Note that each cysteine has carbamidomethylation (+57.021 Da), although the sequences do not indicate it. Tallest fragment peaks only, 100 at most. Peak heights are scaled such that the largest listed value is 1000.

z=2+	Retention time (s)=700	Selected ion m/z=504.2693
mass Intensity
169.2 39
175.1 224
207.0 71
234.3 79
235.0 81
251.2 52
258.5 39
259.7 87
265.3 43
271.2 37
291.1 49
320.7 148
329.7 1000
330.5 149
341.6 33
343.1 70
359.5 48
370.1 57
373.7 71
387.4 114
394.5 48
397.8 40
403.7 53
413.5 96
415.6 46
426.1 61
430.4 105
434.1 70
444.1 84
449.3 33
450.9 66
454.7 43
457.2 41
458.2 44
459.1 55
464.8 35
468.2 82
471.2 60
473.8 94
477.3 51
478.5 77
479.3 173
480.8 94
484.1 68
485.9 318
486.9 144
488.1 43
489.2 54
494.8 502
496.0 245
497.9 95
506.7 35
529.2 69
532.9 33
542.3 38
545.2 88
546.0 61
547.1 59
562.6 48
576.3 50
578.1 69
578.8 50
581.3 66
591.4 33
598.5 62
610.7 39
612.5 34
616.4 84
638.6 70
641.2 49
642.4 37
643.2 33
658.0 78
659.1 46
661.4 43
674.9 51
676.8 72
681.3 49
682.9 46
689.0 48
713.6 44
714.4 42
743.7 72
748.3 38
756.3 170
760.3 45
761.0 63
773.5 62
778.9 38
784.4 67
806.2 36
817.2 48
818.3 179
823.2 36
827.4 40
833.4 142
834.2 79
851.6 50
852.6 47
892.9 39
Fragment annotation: 175.1: y1 +R; 430.4: y3 +VR; 329.7: y5^2 +EV; 773.5: y6 +D; 387.4: y6^2; 235.0: b2 +YA; 479.3: b4 +DE; 833.4: b7 +VVR; 756.3: y6-NH3; 834.2: b7 M+1
Call: YADEVVRR - 0.90
Calculated monoisotopic mass: 1006.5196 Da
Error: +4.4 ppm
Intensity explained: 26%
Bonds covered: 5 of 7
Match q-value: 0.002
Observed mass: 1006.524 Da
Stretches of unproven order: Y1-A2, V6-R7

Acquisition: Protease: trypsin. Acquired on LTQ Orbitrap with CID. Fragment tolerance: 0.5 m/z.